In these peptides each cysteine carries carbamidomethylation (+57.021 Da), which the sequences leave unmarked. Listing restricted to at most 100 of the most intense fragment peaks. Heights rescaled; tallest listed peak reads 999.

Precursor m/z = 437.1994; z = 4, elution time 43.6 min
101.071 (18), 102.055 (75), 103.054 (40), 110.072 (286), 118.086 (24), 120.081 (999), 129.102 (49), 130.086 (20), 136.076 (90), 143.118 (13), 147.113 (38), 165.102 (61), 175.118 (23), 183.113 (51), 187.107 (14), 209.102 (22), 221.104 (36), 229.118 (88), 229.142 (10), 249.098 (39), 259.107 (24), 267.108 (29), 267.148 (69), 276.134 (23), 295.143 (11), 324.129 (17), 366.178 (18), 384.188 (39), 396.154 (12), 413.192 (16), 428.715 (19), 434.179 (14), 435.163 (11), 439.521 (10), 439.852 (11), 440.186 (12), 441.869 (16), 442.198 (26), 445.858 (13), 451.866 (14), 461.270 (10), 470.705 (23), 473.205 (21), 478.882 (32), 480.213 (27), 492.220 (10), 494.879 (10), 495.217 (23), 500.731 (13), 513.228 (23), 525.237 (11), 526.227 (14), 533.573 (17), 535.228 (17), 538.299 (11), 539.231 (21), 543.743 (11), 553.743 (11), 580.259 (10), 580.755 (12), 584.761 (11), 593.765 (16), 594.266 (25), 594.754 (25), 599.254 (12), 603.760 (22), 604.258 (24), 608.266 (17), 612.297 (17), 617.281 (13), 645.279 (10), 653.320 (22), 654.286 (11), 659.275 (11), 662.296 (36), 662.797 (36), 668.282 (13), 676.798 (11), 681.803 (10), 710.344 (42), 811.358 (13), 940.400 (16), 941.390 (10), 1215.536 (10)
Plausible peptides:
* FFQHAN[+0.9840]HNHVEHEV	90%
* FFQHANHN[+0.9840]HVEHEV	5%
The site of the modification is ambiguous.
Theoretical neutral mass: 1744.7706 Da; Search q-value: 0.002; From protein: Ammonium transporter Rh type A (Rhag, Q9QUT0); Species: Mus musculus
Peak identities (first sequence):
  101.07 imm Q
  102.06 imm E
  110.07 imm H
  118.09 y1
  120.08 imm F
  209.10 internal HA
  229.12 y2-H2O
  249.10 internal EH-H2O
  267.11 internal EH
  267.15 a2
  276.13 internal FQ
  295.14 b2
  324.13 internal HAN[+0.9840]
  366.18 y3-H2O
  384.19 y3
  396.15 internal EHE
  413.19 internal FQH
  441.87 y11^3+
  442.20 b7^2+
  492.22 y8-NH3^2+
  495.22 y4-H2O
  500.73 y8^2+
  513.23 y4
  533.57 y13^3+
  584.76 y10-H2O^2+
  593.77 y10^2+
  608.27 b10-H2O^2+
  612.30 y5
  617.28 b10^2+
  662.30 y11^2+
  662.80 y11^2+ M+1
  681.80 b11^2+
  1215.54 b10-H2O

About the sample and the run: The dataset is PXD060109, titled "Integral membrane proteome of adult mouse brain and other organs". Species of origin: Mus musculus. The sample: genotype: wild type; material: lung; extract: integral membrane fraction (carbonate-extracted); time: adult. The proteins were cleaved with trypsin.